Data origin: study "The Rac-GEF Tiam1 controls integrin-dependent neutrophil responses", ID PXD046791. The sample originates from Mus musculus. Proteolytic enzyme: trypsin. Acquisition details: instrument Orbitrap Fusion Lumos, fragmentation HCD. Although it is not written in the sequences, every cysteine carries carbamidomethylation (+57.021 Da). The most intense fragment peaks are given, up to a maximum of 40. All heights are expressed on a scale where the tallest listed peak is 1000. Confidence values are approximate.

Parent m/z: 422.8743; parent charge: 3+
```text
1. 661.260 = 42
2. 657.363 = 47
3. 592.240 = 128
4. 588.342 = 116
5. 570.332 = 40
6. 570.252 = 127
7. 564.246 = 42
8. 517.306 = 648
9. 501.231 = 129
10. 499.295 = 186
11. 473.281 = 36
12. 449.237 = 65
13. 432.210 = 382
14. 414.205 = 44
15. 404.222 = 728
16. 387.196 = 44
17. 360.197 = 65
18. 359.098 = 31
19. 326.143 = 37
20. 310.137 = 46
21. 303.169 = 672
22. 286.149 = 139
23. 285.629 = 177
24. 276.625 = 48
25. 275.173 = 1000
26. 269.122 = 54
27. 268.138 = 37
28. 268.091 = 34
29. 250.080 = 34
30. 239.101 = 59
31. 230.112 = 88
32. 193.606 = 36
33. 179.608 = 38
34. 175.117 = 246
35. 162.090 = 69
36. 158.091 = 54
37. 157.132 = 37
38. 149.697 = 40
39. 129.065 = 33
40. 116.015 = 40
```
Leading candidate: [Delta:H(2)C(2)]-YLECSALTQR (very likely, 90%)
PTMs: an acetaldehyde adduct on the N-terminus | Calculated mass: 1265.6074 Da | Precursor error: -5.0 ppm | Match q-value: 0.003 | Observed mass: 1265.601 Da | Residues whose order the peaks leave open: Y1-L2, T8-Q9
Interpreted peaks: y1-NH3+ = 158.091, a1+ = 162.090, y1+ = 175.117, int(TQ) = 230.112, a2+ = 275.173, y2-NH3+ = 286.149, b2+ = 303.169, y3-NH3+ = 387.196, y3+ = 404.222, b3+ = 432.210, y4-H2O+ = 499.295, y4+ = 517.306, a4+ = 564.246, y5-H2O+ = 570.332, y5+ = 588.342, b4+ = 592.240, y6-H2O+ = 657.363, b5-H2O+ = 661.260